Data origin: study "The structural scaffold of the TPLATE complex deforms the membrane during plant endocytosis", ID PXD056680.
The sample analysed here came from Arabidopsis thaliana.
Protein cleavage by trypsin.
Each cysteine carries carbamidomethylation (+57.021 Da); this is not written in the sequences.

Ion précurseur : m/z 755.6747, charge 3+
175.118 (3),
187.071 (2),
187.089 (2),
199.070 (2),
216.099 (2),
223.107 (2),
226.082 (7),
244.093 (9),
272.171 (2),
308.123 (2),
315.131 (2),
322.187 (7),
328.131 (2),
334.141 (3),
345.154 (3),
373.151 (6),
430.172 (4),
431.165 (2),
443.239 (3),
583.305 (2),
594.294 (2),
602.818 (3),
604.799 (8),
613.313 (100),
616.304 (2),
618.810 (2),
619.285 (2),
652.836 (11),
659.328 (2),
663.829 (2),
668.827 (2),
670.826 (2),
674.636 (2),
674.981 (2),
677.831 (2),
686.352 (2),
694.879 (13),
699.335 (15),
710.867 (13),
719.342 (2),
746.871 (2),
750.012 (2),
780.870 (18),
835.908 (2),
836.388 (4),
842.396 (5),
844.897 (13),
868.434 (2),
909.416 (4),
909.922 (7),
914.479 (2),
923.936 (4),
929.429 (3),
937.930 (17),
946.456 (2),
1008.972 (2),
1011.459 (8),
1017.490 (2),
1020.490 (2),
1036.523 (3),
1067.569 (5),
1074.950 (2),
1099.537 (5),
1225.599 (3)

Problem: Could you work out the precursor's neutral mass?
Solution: Result 2264.002 Da; calc: (m/z − 1.00728) × 3.

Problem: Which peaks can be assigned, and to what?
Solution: 175.118 y1 +R | 272.171 y2 +P | 443.239 y8^2 | 613.313 y11^2 +PGW | 670.826 y12^2 +D | 699.335 y13^2 +G | 780.870 y14^2 +Y | 844.897 y15^2 +Q | 909.416 y16^2 +E | 937.930 y17^2 +G | 1011.459 y18^2 +F | 244.093 b2 +EN | 868.434 y8-17 | 604.799 y11-17^2 | 836.388 y15-17^2 | 226.082 b2-18 | 373.151 b3-18 | 430.172 b4-18 | 216.099 a2 | 187.071 int. GE | 315.131 int. GEQ | 334.141 int. FGE | 909.922 y16^2 isotope

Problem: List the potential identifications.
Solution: ENFGEQYGDPGWGQSQGRPR
P(correct): 0.99
Other candidates: none close

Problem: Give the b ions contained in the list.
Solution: b2.

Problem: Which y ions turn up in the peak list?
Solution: y1, y2, y8, y11, y12, y13, y14, y15, y16, y17 and y18.

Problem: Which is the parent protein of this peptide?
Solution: Uncharacterized protein (AXX17_At3g44550, A0A178V8C7), residues 777 to 796 (shared; other genes: 5).

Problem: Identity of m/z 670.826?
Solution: The peak at m/z 670.826 is assigned to y12^2, which represents the last 12 residues (DPGWGQSQGRPR), charge 2+.